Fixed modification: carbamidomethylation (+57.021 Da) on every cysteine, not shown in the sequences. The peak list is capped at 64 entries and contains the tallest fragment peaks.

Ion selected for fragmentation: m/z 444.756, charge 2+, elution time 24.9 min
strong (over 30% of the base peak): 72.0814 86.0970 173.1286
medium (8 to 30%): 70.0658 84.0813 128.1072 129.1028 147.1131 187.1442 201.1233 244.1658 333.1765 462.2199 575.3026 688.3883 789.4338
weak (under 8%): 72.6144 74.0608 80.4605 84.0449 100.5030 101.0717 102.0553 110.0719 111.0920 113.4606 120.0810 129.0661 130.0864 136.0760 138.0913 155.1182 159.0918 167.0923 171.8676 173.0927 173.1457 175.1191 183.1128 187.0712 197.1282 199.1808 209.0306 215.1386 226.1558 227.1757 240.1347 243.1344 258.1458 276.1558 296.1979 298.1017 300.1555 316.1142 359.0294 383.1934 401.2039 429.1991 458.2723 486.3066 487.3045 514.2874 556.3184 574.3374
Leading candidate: VTLLEGEK
Confidence: very strong, 99%
PTMs: none; Calculated mass: 887.4964 Da; Bonds covered: 7 of 7; Neutral mass: 887.497 Da; Residues the ladder does not order: none
Marked peaks: 147.1131 -> y1, 276.1558 -> y2, 333.1765 -> y3, 462.2199 -> y4, 575.3026 -> y5, 688.3883 -> y6, 789.4338 -> y7, 201.1233 -> b2, 129.1028 -> y1-H2O, 130.0864 -> y1-NH3, 258.1458 -> y2-H2O, 183.1128 -> b2-H2O, 296.1979 -> b3-H2O, 173.1286 -> a2, 187.0712 -> internal EG, 187.1442 -> internal TL-CO, 197.1282 -> internal TL-H2O, 199.1808 -> internal LL-CO, 215.1386 -> internal TL, 227.1757 -> internal LL, 243.1344 -> internal LE, 298.1017 -> internal EGE-H2O, 300.1555 -> internal LEG, 316.1142 -> internal EGE, 429.1991 -> internal LEGE, 72.0814 -> imm V, 74.0608 -> imm T, 84.0449 -> imm E-H2O, 84.0813 -> imm K-NH3, 86.0970 -> imm L/I, 102.0553 -> imm E

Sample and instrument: The origin of the sample is Trichuris suis. Cleaved with trypsin. Acquisition was done on Q Exactive.